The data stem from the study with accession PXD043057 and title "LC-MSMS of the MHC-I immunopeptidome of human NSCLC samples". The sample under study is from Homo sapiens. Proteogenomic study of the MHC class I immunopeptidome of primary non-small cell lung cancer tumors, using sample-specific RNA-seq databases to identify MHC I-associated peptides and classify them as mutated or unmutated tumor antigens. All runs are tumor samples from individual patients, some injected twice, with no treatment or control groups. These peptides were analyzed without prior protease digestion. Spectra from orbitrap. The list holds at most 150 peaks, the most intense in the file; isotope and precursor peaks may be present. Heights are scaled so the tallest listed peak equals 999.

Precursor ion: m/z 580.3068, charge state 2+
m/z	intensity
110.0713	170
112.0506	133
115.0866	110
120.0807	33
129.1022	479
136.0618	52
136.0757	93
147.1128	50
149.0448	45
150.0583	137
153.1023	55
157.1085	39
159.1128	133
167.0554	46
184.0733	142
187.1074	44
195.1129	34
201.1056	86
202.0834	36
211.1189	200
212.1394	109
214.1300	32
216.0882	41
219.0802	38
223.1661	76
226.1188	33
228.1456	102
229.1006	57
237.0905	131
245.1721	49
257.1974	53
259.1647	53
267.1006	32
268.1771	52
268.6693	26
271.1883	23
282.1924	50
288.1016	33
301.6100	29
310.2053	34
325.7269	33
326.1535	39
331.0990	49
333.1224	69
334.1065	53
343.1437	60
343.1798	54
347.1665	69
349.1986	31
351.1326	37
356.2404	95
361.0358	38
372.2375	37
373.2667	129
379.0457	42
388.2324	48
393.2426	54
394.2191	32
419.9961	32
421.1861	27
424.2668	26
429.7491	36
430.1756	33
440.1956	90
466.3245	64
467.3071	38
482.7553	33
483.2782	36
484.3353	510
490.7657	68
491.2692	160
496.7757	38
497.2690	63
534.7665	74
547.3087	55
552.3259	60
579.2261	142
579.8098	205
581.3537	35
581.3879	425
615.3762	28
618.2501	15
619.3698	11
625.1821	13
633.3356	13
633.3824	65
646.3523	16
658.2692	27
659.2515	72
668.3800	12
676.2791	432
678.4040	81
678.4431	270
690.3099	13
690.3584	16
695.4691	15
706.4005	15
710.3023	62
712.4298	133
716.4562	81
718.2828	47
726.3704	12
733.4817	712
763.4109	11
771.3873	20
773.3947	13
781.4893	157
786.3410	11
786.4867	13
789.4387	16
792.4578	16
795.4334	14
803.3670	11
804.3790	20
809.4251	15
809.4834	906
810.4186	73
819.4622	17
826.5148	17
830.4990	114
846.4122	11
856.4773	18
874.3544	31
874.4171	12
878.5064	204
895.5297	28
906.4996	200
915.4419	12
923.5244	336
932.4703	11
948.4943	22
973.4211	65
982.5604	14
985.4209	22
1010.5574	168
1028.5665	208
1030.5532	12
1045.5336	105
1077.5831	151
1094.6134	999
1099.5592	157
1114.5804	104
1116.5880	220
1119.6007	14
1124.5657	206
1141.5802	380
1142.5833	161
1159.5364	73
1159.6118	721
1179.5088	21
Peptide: ARKKPPMNSM
Probability: 99%
Theoretical neutral mass: 1158.6002 Da
Precursor error: -1.0 ppm
Intensity explained: 36%
Backbone bonds with an ion: 7 of 9
Labelled peaks: 150.0583 [y1] | 237.0905 [y2] | 351.1326 [y3] | 676.2791 [y6] | 804.3790 [y7] | 932.4703 [y8] | 228.1456 [b2] | 356.2404 [b3] | 484.3353 [b4] | 678.4431 [b6] | 809.4834 [b7] | 923.5244 [b8] | 1010.5574 [b9] | 219.0802 [y2-H2O] | 333.1224 [y3-H2O] | 334.1065 [y3-NH3] | 658.2692 [y6-H2O] | 659.2515 [y6-NH3] | 915.4419 [y8-NH3] | 211.1189 [b2-NH3] | 466.3245 [b4-H2O] | 467.3071 [b4-NH3] | 282.1924 [b5-H2O²⁺] | 792.4578 [b7-NH3] | 906.4996 [b8-NH3] | 496.7757 [b9-H2O²⁺] | 497.2690 [b9-NH3²⁺] | 781.4893 [a7] | 895.5297 [a8] | 982.5604 [a9] | 1159.6118 [precursor] | 326.1535 [int(PPM)] | 343.1437 [int(PMN)] | 430.1756 [int(PMNS)] | 440.1956 [int(PPMN)]